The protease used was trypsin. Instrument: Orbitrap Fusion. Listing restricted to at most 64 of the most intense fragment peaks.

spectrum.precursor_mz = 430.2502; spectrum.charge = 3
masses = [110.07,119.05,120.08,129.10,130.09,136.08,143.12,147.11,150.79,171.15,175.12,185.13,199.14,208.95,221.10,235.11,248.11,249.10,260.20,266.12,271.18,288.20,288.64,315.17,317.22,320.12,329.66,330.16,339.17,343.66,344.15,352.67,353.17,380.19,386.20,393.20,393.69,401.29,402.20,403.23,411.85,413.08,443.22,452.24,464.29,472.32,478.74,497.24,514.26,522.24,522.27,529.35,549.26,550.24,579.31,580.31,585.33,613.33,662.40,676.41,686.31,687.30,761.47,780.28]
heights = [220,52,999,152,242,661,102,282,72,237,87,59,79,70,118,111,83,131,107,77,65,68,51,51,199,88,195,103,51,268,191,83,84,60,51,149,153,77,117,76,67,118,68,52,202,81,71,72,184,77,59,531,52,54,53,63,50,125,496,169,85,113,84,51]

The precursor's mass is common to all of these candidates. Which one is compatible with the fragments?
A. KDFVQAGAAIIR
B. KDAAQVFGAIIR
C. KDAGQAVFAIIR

B fits best.

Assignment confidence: 99%
Marked peaks: 175.12 (y1), 288.20 (y2), 401.29 (y3), 472.32 (y4), 529.35 (y5), 676.41 (y6), 315.17 (b3), 386.20 (b4), 514.26 (b5), 613.33 (b6), 271.18 (y2-NH3), 497.24 (b5-NH3), 585.33 (a6), 120.08 (imm. F)